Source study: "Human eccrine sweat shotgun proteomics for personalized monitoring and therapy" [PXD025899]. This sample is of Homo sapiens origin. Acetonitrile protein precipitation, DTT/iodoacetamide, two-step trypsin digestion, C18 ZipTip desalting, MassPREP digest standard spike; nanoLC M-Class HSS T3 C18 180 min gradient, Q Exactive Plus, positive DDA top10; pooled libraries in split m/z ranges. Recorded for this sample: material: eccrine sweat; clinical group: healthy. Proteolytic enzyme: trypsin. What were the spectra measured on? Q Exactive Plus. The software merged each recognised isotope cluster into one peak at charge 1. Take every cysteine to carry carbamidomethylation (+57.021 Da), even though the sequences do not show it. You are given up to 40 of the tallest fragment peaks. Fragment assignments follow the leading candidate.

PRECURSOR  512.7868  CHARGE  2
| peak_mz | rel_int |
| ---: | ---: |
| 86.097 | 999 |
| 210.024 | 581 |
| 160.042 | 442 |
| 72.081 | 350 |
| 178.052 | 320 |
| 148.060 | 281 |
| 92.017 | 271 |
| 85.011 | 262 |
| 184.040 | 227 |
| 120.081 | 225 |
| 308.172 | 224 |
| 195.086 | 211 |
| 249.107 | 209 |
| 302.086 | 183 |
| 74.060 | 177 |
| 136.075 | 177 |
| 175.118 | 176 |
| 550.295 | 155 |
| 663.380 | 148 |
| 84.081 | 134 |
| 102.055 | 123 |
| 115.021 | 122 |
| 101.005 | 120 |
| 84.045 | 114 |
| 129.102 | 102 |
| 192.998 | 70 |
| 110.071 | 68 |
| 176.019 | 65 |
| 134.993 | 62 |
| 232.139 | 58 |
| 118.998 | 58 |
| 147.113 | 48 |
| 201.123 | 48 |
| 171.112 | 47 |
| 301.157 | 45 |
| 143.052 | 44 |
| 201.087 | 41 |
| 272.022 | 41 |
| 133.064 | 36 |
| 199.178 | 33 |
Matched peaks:
mz,ion
148.060,y1 +E
249.107,y2 +T
195.086,b2 +GH
308.172,b3 +I
550.295,b5 +LE
663.380,b6 +L
74.060,imm T
84.045,imm E-H2O
86.097,imm L/I
102.055,imm E
110.071,imm H
Best hit: GHILELLTE
Estimated probability: 0.99
Other candidates: none
Elemental formula: C46H77N11O15; Theoretical neutral mass: 1023.5601 Da; Error: -1.0 ppm; Matched intensity: 38%; Backbone bonds with an ion: 6 of 8; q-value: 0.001; Protein match: Caspase-14 (CASP14, P31944); Protein positions: 200-208; Protein's organism: Homo sapiens; Precursor neutral mass: 1023.559 Da